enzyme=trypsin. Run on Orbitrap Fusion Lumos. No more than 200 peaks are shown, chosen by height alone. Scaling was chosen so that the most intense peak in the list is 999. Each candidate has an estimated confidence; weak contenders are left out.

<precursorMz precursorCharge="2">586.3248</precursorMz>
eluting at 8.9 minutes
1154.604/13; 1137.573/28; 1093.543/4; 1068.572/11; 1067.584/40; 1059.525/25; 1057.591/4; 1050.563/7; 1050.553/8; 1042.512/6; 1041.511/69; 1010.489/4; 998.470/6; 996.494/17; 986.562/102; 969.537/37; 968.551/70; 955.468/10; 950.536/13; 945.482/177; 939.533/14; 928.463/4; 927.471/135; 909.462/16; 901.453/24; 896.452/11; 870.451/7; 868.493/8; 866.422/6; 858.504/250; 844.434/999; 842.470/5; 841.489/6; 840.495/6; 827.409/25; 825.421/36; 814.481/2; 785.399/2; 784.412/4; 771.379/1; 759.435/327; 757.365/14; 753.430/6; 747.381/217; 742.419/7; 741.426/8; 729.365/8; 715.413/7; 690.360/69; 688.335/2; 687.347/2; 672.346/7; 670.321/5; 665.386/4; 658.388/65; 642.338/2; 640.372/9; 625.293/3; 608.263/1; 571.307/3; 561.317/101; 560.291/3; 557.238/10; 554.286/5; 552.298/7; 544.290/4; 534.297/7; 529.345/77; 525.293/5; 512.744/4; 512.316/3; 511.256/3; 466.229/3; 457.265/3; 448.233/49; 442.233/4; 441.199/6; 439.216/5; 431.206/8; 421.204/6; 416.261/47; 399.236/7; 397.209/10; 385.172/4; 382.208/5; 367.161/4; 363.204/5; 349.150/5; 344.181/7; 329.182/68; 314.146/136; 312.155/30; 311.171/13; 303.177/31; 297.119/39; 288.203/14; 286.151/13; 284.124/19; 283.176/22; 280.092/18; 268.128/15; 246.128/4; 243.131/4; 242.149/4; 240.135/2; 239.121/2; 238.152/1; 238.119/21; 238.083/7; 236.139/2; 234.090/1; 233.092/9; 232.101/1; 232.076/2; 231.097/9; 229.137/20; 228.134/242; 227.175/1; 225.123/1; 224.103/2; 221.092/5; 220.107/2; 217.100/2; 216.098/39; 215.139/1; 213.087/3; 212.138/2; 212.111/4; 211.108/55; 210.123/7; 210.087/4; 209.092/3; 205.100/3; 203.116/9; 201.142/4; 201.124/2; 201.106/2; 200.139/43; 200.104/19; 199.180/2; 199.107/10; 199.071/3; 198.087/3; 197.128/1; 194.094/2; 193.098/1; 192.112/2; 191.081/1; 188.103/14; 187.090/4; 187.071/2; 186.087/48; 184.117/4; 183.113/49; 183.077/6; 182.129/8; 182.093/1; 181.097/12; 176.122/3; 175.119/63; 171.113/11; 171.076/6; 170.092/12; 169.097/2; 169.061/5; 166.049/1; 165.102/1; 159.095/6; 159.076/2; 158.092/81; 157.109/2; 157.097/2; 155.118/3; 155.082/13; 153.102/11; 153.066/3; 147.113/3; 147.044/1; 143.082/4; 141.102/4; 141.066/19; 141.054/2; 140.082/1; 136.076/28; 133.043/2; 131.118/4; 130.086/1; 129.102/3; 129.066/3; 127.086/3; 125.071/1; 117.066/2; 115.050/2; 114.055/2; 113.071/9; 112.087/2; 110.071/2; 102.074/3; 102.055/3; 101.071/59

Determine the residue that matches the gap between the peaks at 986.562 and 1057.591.
The gap amounts to 71.029; the matching residue is alanine (A) at residue mass 71.037.

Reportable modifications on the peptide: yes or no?
The answer is no.

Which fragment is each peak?
759.435 = y6, 858.504 = y7, 314.146 = b3, 986.562 = y8, 158.092 = a2, 529.345 = y4, 968.551 = y8-H2O, 329.182 = internal QVT, 658.388 = y5, 175.119 = y1, 101.071 = immonium Q, 186.087 = b2, 416.261 = y3, 297.119 = b3-NH3, 969.537 = y8-NH3, 303.177 = y2, 286.151 = a3, 311.171 = internal QVT-H2O, 640.372 = y5-H2O, 741.426 = y6-H2O, 344.181 = internal TEL, 399.236 = y3-NH3, 840.495 = y7-H2O, 159.095 = a2+i, 169.061 = b2-NH3, 1057.591 = y9, 187.090 = b2+i, 176.122 = y1+i, 512.316 = y4-NH3, 102.074 = immonium Q+i, 625.293 = b6-H2O, 457.265 = internal TELL, 102.055 = immonium E, 112.087 = immonium R-NH3, 157.109 = y1-H2O

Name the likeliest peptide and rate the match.
NAQVTELLQR
Estimated probability: 99%
Alternative assignments: none close
Likely interfering peptide: YNAC(cam)ILEYK, charge 2, m/z 587.28; its peaks: 147.113 = y1, 349.150 = b3, 439.216 = y3, 552.298 = y4, 665.386 = y5, 825.421 = y6, 896.452 = y7